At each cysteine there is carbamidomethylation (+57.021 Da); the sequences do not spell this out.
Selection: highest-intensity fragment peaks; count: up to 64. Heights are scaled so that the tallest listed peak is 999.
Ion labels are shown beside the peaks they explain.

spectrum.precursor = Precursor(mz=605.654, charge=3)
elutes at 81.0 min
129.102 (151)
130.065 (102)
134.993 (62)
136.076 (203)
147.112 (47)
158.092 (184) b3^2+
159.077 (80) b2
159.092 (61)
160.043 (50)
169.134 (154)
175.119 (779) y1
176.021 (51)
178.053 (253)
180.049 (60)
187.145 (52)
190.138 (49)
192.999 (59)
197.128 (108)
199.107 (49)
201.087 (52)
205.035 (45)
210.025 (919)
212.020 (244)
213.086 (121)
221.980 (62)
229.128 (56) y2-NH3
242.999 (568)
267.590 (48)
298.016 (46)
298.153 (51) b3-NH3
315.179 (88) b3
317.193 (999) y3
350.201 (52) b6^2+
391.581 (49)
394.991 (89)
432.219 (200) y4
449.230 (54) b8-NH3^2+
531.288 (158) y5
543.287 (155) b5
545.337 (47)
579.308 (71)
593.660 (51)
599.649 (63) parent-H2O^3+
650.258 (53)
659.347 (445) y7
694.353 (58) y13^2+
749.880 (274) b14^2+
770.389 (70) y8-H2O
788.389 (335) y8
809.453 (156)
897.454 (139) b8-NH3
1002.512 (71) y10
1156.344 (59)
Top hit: GTRIDRNTLEGAVDAAR [near certain, 99%]
Molecular formula: C73H127N27O27
Calculated monoisotopic mass: 1813.9395 Da
Bond coverage: 12 of 16
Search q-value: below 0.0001

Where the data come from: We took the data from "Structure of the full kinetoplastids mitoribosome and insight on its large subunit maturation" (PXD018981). Organisms in this study: Leishmania tarentolae and Trypanosoma cruzi cruzi. Cryo-EM study of mitoribosomes purified from the kinetoplastid parasites Leishmania tarentolae and Trypanosoma cruzi. Proteomics of the purified mitoribosome samples identifies their protein composition. The two species are analysed separately, without a treatment comparison. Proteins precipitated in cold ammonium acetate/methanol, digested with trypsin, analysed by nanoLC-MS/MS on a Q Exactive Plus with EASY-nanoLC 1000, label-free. Peptides were generated by digestion with trypsin. Fragmentation method: HCD.